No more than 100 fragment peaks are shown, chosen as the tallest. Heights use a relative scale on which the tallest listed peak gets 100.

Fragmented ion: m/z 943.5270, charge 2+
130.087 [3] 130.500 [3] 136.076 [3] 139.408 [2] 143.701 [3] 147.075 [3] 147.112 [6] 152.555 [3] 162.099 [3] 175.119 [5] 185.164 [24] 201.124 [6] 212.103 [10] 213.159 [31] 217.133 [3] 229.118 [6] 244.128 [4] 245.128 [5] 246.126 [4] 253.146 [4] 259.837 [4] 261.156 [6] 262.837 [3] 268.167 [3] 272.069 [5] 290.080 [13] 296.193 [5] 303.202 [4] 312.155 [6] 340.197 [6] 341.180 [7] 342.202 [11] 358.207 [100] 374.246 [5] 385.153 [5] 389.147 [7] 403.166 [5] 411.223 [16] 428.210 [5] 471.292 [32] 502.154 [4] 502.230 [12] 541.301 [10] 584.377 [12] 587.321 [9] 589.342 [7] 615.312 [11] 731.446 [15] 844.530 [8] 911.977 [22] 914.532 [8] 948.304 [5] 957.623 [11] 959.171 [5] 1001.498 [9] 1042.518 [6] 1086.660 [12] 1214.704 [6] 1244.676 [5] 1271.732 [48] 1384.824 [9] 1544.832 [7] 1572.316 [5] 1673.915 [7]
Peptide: LVEC[Carbamidomethyl]IGQELIFLLPNK
Certainty: confident, 99%
Theoretical neutral mass: 1885.0383 Da; Mass error: +0.6 ppm; Share of listed intensity explained: 73%; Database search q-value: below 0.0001; Order not shown by the fragments: L1-V2
Assigned peaks: 358.21 [y3], 1271.73 [y11], 471.29 [y4], 213.16 [b2], 185.16 [a2], 731.45 [y6], 290.08 [int. EC[Carbamidomethyl]], 502.23 [b4], 584.38 [y5], 1086.66 [y9], 957.62 [y8], 615.31 [b5], 342.20 [b3], 212.10 [int. PN], 1384.82 [y12], 587.32 [a5], 844.53 [y7], 389.15 [int. VEC[Carbamidomethyl]], 1544.83 [y13], 341.18 [y3-NH3], 1673.92 [y14], 340.20 [y3-H2O], 1042.52 [b9], 261.16 [y2], 1214.70 [y10], 147.11 [y1], 229.12 [int. VE], 201.12 [int. VE-CO], 272.07 [int. EC[Carbamidomethyl]-H2O], 403.17 [int. EC[Carbamidomethyl]I], 374.25 [int. LIF], 385.15 [int. EC[Carbamidomethyl]I-H2O], 244.13 [y2-NH3], 130.09 [y1-NH3]

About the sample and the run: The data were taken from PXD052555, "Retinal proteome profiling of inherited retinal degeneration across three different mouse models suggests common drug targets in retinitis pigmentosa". Sample source (organism): Mus musculus. Conditions of this sample: material: retina; genotype: wild type; health: healthy; time: postnatal day 38; setting: dark rearing to postnatal day 28, then cyclic light rearing for 9 days; sex: male. Digestion was done with trypsin. Note that the data were acquired on Q Exactive with HCD fragmentation.